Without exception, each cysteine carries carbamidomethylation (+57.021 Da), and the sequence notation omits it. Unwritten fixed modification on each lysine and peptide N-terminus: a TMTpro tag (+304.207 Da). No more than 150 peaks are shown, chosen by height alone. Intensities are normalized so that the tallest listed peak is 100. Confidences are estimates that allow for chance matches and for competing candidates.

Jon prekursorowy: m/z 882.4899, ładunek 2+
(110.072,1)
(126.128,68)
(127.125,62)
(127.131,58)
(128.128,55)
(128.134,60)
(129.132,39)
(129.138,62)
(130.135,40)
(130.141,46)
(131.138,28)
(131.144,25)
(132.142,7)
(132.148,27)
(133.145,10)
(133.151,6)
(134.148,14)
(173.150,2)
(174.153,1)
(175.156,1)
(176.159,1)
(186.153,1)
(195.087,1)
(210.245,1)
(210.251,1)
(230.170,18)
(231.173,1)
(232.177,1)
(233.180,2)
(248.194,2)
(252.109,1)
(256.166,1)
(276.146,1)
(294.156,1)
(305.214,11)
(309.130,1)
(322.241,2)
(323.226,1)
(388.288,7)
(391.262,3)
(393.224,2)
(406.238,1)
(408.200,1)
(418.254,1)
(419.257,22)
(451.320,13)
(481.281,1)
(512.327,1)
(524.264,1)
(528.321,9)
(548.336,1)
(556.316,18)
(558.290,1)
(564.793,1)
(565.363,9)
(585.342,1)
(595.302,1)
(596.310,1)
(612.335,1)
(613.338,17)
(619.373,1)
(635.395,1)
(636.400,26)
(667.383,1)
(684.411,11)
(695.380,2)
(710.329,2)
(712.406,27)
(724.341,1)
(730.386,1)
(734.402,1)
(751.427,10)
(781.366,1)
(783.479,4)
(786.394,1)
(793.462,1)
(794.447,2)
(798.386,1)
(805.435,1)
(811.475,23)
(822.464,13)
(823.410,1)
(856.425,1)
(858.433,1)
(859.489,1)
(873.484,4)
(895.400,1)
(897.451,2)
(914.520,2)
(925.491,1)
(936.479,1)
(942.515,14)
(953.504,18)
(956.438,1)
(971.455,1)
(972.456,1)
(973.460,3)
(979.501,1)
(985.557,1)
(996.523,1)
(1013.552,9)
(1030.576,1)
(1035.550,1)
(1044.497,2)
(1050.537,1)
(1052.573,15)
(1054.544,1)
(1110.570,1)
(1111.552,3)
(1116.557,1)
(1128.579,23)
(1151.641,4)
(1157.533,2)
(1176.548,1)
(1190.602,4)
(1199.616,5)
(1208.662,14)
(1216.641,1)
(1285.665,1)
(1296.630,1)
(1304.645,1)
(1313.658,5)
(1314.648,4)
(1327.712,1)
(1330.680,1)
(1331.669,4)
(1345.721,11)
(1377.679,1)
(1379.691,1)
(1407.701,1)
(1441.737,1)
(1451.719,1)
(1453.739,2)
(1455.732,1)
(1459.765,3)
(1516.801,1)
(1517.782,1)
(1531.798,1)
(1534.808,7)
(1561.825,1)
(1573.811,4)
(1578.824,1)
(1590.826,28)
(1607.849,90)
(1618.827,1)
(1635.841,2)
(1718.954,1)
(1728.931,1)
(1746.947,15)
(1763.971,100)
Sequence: NHGVVMADANK 0.99
Monoisotopic mass: 1762.9645 Da | Precursor mass error: +0.4 ppm | Explained intensity: 81% | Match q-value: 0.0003 | Protein: Methylmalonate-semialdehyde/malonate-semialdehyde dehydrogenase [acylating], mitochondrial (ALDH6A1, A0A9F3VZN7) | Location: 290-300 | Taxon: Python bivittatus | Residues the ladder does not order: none
Annotation: 110.072 imm H, 126.128 tag reporter, 127.125 tag reporter, 127.131 tag reporter, 128.128 tag reporter, 128.134 tag reporter, 129.132 tag reporter, 129.138 tag reporter, 130.135 tag reporter, 130.141 tag reporter, 131.138 tag reporter, 131.144 tag reporter, 132.142 tag reporter, 132.148 tag reporter, 133.145 tag reporter, 133.151 tag reporter, 134.148 tag reporter, 195.087 int. HG, 256.166 int. GVV, 294.156 int. HGV, 305.214 intact tag, 391.262 a1, 393.224 int. HGVV, 406.238 b5²⁺, 419.257 b1, 451.320 y1, 528.321 a2, 548.336 y2-NH3, 556.316 b2, 564.793 b8²⁺, 565.363 y2, 585.342 a3, 596.310 b3-NH3, 613.338 b3, 619.373 y3-NH3, 636.400 y3, 684.411 a4, 695.380 b4-NH3, 712.406 b4, 734.402 y4-NH3, 751.427 y4, 783.479 a5, 793.462 b5-H2O, 794.447 b5-NH3, 805.435 y5-NH3, 811.475 b5, 822.464 y5, 873.484 precursor-H2O²⁺, 914.520 a6, 925.491 b6-NH3, 936.479 y6-NH3, 942.515 b6, 953.504 y6, 985.557 a7, 996.523 b7-NH3, 1013.552 b7, 1035.550 y7-NH3, 1052.573 y7, 1110.570 b8-H2O, 1111.552 b8-NH3, 1128.579 b8, 1151.641 y8, 1199.616 b9, 1208.662 y9, 1285.665 a10, 1296.630 b10-NH3, 1313.658 b10, 1327.712 y10-H2O, 1345.721 y10, 1763.971 precursor

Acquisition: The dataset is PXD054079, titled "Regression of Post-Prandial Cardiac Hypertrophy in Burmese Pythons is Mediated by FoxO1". The sample derives from Python bivittatus. The sample: material: heart ventricle tissue; mixed: pooled feeding timepoints (TMT multiplex). Proteins were cut into peptides with trypsin. Spectrometer: Q Exactive HF-X. These are deconvoluted peaks, so an ion of higher charge, the precursor included, can appear at its 1+ m/z.